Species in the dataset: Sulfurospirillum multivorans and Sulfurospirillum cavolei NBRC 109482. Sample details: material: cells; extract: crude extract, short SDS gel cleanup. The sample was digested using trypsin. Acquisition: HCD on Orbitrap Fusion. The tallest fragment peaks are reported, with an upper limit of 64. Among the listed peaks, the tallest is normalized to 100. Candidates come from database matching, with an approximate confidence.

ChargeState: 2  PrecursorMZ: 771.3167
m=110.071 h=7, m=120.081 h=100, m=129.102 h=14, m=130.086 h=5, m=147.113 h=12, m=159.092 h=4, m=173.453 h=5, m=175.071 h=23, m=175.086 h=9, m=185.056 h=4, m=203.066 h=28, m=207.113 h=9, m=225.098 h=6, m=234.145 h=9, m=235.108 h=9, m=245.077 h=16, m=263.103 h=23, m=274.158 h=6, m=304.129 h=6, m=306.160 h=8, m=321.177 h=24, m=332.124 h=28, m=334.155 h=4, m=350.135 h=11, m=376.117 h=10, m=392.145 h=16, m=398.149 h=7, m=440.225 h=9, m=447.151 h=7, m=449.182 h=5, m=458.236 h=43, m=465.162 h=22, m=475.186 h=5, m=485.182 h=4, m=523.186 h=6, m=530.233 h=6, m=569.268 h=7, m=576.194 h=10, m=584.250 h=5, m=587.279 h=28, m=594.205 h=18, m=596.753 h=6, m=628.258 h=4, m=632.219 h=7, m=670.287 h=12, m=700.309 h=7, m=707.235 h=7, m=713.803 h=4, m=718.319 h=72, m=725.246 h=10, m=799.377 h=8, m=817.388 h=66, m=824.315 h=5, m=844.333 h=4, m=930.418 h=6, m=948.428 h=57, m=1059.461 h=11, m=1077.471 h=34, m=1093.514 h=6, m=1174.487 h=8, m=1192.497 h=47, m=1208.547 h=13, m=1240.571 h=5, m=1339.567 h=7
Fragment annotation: Imm-F at 120.081 | y6 at 718.319 | y7 at 817.388 | y8 at 948.428 | y10 at 1192.497 | y4 at 458.236 | y9 at 1077.471 | b3-H2O at 332.124 | y5 at 587.279 | b2 at 203.066 | y3 at 321.177 | int. FD at 263.103 | a2 at 175.071 | b4 at 465.162 | b5 at 594.205 | int. FDE at 392.145 | int. DE at 245.077 | y1-H2O at 129.102 | y11 2+ at 670.287 | y1 at 147.113 | b3 at 350.135 | y9-H2O at 1059.461 | b6 at 725.246 | b5-H2O at 576.194 | int. DEM at 376.117 | y2 at 234.145 | y4-H2O at 440.225 | int. SF-CO at 207.113 | int. SF at 235.108 | y7-H2O at 799.377 | y10-H2O at 1174.487 | y5-H2O at 569.268 | b4-H2O at 447.151 | y6-H2O at 700.309 | Imm-H at 110.071 | b6-H2O at 707.235 | int. MEH at 398.149 | y11 at 1339.567 | int. HS at 225.098 | y9-H2O 2+ at 530.233 | y10 2+ at 596.753 | y8-H2O at 930.418 | int. FDEM at 523.186 | y1-NH3 at 130.086 | b7 at 824.315 | int. DEMV at 475.186 | int. MEHS at 485.182 | b2-H2O at 185.056 | y12 2+ at 713.803
Proposed peptide: DSFDEMVMEHSSK - firm, 99%
Modified residues: none
Monoisotopic mass: 1540.6174 Da
Matched intensity: 91%
Bonds covered: 12 of 12
Protein's organism: Sulfurospirillum multivorans
Residues the ladder does not order: none